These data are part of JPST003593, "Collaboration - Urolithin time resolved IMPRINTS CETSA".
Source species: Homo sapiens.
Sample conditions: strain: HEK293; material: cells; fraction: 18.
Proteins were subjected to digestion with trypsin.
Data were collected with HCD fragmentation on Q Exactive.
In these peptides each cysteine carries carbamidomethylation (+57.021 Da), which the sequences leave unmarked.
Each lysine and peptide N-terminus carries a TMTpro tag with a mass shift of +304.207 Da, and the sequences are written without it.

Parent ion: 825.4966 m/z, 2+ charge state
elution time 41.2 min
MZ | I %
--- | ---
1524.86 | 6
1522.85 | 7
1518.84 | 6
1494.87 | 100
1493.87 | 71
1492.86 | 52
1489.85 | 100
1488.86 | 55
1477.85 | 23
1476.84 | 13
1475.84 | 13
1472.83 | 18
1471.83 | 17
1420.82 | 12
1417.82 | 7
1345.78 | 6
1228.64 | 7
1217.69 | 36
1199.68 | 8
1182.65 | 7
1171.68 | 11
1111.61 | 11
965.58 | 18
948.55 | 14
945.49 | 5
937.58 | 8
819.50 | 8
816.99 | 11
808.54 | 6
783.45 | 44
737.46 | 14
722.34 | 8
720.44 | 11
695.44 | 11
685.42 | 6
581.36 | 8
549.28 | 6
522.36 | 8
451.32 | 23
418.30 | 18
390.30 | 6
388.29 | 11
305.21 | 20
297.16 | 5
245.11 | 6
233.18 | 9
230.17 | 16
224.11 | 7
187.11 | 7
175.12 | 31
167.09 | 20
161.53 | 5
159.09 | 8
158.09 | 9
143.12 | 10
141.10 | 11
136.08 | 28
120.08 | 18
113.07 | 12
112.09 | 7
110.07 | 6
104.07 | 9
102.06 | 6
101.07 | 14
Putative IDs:
1) LYRVEYAK [99%]
Modified residues: only the fixed ones; Monoisotopic mass: 1648.9798 Da; Mass error: -0.7 ppm; Intensity explained: 23%; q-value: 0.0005; Protein match: Poly [ADP-ribose] polymerase 1 (PARP1, P09874); Residues: 8-15; Species: Homo sapiens
Fragment assignments:
ion	m/z
imm E	102.06
imm R-NH3	112.09
imm Y	136.08
intact tag	305.21
a1	390.30
b1	418.30
y1	451.32
y2	522.36
b2	581.36
y3	685.42
b3-NH3	720.44
b3	737.46
prec-NH3^2+	816.99
b4-NH3	819.50
a5	937.58
b5-NH3	948.55
b5	965.58
b6-NH3	1111.61
a7	1171.68
b7-NH3	1182.65
b7	1199.68